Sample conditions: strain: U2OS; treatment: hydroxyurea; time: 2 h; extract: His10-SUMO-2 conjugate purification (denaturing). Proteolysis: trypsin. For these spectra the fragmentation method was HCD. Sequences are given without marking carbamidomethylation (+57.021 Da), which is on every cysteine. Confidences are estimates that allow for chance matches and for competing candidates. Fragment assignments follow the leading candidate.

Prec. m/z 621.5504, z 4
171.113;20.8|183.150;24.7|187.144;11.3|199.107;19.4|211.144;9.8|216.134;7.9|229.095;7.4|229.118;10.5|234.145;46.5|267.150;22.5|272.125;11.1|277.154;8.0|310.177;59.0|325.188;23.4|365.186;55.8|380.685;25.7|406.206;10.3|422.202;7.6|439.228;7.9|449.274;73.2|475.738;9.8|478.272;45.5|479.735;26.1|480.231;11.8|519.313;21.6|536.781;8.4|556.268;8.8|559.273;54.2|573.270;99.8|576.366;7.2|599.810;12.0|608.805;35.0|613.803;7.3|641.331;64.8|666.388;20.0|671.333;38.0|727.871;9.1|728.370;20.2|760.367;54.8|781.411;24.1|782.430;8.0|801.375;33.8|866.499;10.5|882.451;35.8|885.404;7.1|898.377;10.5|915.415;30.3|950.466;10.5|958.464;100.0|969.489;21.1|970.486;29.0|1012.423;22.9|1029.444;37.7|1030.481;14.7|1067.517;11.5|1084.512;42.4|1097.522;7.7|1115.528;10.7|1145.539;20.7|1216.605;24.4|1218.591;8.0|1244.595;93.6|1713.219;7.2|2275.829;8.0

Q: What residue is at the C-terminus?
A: K (lysine).

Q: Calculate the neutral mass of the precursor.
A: Using (m/z − 1.00728) × 4, the mass is 2482.172 Da.

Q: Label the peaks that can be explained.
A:
234.145 y2
365.186 y3
478.272 y4
641.331 y5
801.375 y6
915.415 y7
1029.444 y8
480.231 b4
1145.539 b9
573.270 b9^2+
1244.595 b10
671.333 b11^2+
727.871 b12^2+
216.134 y2-18
898.377 y7-17
1012.423 y8-17
613.803 b10-18^2+
267.150 a2
1216.605 a10
325.188 internal PIN

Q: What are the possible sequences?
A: FFGQHDRAWVPINNCYLMSK, probability 0.99

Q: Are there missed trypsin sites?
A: Missed sites: 1, after R7.